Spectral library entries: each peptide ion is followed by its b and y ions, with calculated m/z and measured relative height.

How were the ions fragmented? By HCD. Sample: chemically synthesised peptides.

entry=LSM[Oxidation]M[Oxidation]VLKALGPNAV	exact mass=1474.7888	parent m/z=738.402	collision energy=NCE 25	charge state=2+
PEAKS
457.241 : 100 y5
679.862 : 60 b13^2
1019.563 : 53 b9
400.219 : 52 y4
594.263 : 36 b5
882.541 : 32 y9
644.344 : 31 b12^2
769.457 : 28 y8
638.344 : 27 y12^2
707.347 : 23 b6
570.325 : 21 y6
1076.584 : 21 b10
906.479 : 18 b8
495.194 : 16 b4
641.362 : 14 y7
348.159 : 12 b3
981.609 : 11 y10
1128.645 : 10 y11
681.860 : 10 y13^2
189.123 : 7 y2
835.442 : 5 b7
587.322 : 3 b11^2
201.123 : 3 b2
303.166 : 3 y3
118.086 : 2 y1
538.796 : 2 b10^2
453.743 : 1 b8^2
1287.680 : 1 b12
1275.680 : 1 y12
510.285 : 1 b9^2

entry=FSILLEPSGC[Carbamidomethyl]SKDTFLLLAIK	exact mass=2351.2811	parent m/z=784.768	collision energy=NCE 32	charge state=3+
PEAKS
825.450 : 100 y15^2
946.514 : 23 y17^2
235.108 : 23 b2
889.971 : 18 y16^2
348.192 : 18 b3
1003.056 : 17 y18^2
331.234 : 14 y3
260.197 : 14 y2
461.276 : 10 b4
147.113 : 10 y1
444.318 : 9 y4
776.924 : 6 y14^2
733.408 : 5 y13^2
1319.666 : 5 b12
1649.893 : 4 y15
557.402 : 4 y5
1033.629 : 4 y9
660.337 : 4 b12^2
409.281 : 4 y7^2
1059.598 : 4 y19^2
1248.756 : 3 y11
1103.114 : 3 y20^2
918.602 : 3 y8
670.486 : 2 y6
1408.787 : 2 y12
1465.808 : 1 y13
703.403 : 1 b6

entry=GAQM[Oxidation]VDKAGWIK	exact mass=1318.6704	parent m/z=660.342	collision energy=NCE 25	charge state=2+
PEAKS
596.313 : 100 y10^2
147.113 : 99 y1
817.457 : 93 y7
1060.488 : 85 b10
916.525 : 79 y8
702.430 : 78 y6
260.197 : 74 y2
1173.572 : 71 b11
404.160 : 59 b4
1063.560 : 55 y9
532.284 : 46 y9^2
257.124 : 39 b3
530.748 : 36 b10^2
574.335 : 35 y5
618.255 : 35 b6
503.298 : 31 y4
631.832 : 30 y11^2
874.409 : 24 b9
503.228 : 22 b5
129.066 : 14 b2
446.276 : 7 y3
746.350 : 7 b7
1191.619 : 7 y10

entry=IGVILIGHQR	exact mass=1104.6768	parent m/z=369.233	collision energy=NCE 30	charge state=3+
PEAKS
497.258 : 100 y4
610.342 : 91 y5
723.426 : 62 y6
270.181 : 50 b3
175.119 : 33 y1
305.675 : 18 y5^2
362.217 : 16 y6^2
440.236 : 15 y3
836.510 : 13 y7
171.113 : 11 b2
383.265 : 11 b4
249.133 : 9 y4^2
418.759 : 9 y7^2
303.178 : 8 y2
220.622 : 6 y3^2
496.804 : 2 y9^2

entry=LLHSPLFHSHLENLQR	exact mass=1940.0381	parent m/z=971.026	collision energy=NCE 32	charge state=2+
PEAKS
1490.786 : 100 y12
745.897 : 54 y12^2
364.234 : 43 b3
857.942 : 39 y14^2
1133.581 : 38 y9
789.413 : 36 y13^2
1577.818 : 35 y13
996.522 : 31 y8
451.266 : 28 b4
1280.649 : 22 y10
909.490 : 18 y7
530.305 : 13 y4
772.431 : 10 y6
1393.734 : 10 y11
914.484 : 9 y15^2
659.347 : 9 y5
640.828 : 8 y10^2
175.119 : 8 y1
661.403 : 6 b6
567.294 : 6 y9^2
697.370 : 5 y11^2
808.472 : 5 b7
945.531 : 4 b8
1714.877 : 3 y14
416.262 : 3 y3
1282.705 : 3 b11
1411.748 : 3 b12
303.178 : 2 y2